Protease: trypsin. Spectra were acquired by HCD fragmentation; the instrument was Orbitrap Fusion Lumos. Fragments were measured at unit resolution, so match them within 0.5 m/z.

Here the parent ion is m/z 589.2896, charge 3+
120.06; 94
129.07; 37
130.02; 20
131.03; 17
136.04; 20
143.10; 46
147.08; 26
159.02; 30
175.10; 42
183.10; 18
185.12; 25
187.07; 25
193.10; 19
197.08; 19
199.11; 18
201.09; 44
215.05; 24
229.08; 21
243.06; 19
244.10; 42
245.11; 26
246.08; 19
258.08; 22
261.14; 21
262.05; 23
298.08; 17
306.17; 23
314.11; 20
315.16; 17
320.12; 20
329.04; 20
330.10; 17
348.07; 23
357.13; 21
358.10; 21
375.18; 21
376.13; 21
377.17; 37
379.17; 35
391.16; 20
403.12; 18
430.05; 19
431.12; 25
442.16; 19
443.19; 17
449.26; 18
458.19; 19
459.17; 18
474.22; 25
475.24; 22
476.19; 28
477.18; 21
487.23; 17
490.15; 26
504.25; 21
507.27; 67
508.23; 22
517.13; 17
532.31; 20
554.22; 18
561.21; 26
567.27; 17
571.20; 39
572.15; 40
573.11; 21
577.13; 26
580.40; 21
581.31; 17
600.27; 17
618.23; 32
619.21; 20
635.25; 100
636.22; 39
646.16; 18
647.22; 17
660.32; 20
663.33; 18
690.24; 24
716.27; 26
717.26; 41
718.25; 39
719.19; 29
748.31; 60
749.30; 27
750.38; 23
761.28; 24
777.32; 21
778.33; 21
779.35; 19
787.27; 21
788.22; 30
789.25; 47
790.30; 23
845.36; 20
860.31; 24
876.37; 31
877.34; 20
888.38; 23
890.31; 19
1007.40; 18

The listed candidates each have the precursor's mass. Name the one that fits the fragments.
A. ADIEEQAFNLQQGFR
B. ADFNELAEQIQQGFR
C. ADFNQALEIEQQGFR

Option B. Ion matches (b and y): 8 for A, 15 for B and 11 for C.

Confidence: near certain
Peak identities:
635.25 → y5
120.06 → F immonium
507.27 → y4
748.31 → y6
175.10 → y1
717.26 → y12²⁺
636.22 → y5 M+1
379.17 → y3
876.37 → y7
159.02 → a2
749.30 → y6 M+1
490.15 → y4-NH3
577.13 → b5
187.07 → b2
431.12 → b4-NH3
761.28 → b7
690.24 → b6
508.23 → y4 M+1
877.34 → y7 M+1
890.31 → b8